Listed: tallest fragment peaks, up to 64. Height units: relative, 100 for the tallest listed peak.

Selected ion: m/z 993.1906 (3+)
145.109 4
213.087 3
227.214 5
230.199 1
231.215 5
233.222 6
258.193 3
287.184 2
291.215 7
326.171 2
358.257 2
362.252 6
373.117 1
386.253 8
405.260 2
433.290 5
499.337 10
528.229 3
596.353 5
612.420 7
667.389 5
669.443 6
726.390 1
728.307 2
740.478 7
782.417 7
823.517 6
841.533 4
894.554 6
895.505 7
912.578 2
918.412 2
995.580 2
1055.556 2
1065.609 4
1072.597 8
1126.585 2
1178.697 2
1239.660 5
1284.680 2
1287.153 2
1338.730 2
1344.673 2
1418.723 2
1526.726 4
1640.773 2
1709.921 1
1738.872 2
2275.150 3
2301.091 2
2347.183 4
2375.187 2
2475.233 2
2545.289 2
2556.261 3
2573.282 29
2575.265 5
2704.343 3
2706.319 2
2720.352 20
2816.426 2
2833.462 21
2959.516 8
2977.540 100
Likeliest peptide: (itraq4)-AAVLLGATAC(cam)PDLSDAELAVLDAYAAK(itraq4) (very likely)
Mods: an iTRAQ 4-plex tag on the N-terminus, carbamidomethylation on C10 and an iTRAQ 4-plex tag on K27; Chemical formula: C126[13C]6H217N31[15N]2O42S; Share of listed intensity explained: 32%; From protein: IspA protein (ispA, A0A1D3FGE2); Protein positions: 190-216; Neutral mass: 2976.550 Da
Labelled peaks: 145.109 [tag ion] | 287.184 [b2] | 291.215 [y1] | 326.171 [internal PDL] | 358.257 [a3] | 362.252 [y2] | 373.117 [internal C(cam)PD] | 386.253 [b3] | 433.290 [y3] | 499.337 [b4] | 528.229 [internal PDLSD] | 596.353 [y4] | 612.420 [b5] | 667.389 [y5] | 669.443 [b6] | 740.478 [b7] | 782.417 [y6] | 823.517 [b8-H2O] | 841.533 [b8] | 894.554 [b9-H2O] | 895.505 [y7] | 1065.609 [y9] | 1072.597 [b10] | 1178.697 [y10] | 1284.680 [b12] | 2545.289 [b24]

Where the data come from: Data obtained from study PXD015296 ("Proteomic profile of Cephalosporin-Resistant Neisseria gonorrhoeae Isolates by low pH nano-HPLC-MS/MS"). This one is from Neisseria gonorrhoeae. Sample conditions: material: cells; medium: GC agar; time: 20 h growth; extract: whole-cell lysate, tryptic peptides; itraq channels: reference strain ATCC 49226 (114) and three cephalosporin-resistant clinical isolates (115, 116, 117). Proteolysis: trypsin. Data acquired on Q Exactive.